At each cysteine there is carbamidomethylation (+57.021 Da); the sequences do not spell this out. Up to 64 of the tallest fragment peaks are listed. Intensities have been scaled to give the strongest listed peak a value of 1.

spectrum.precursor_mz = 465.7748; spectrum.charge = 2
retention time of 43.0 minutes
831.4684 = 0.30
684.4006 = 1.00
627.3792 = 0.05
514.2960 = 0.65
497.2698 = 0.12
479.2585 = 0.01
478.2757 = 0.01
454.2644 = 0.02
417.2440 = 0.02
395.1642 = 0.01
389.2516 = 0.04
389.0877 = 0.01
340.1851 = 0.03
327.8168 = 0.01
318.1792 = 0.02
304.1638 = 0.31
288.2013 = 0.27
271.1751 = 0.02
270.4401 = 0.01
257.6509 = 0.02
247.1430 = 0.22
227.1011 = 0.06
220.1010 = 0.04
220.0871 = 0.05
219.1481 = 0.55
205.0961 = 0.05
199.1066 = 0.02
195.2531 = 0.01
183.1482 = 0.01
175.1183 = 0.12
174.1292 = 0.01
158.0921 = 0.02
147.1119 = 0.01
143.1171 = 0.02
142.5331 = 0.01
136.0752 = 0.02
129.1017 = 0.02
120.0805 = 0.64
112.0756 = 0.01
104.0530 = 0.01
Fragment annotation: y1 175.1183, y2 288.2013, y4++ 257.6509, y5 627.3792, y6 684.4006, y7 831.4684, b2 247.1430, b3 304.1638, b4 417.2440, b5 514.2960, y1-NH3 158.0921, y2-NH3 271.1751, y4-NH3 497.2698, a2 219.1481, a4 389.2516, internal-PE-CO 199.1066, internal-FG 205.0961, internal-PE 227.1011, internal-FGI 318.1792, internal-IPE 340.1851, F immonium 120.0805
Putative IDs: {"VFGIPELR": 0.99}
PTMs: none | Calculated mass: 929.5335 Da | Precursor error: +1.7 ppm | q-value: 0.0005

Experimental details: Conditions of this sample: organism: Homo sapiens; material: ancient dental calculus; protein fraction: insoluble (GuHCl). Digestion: trypsin.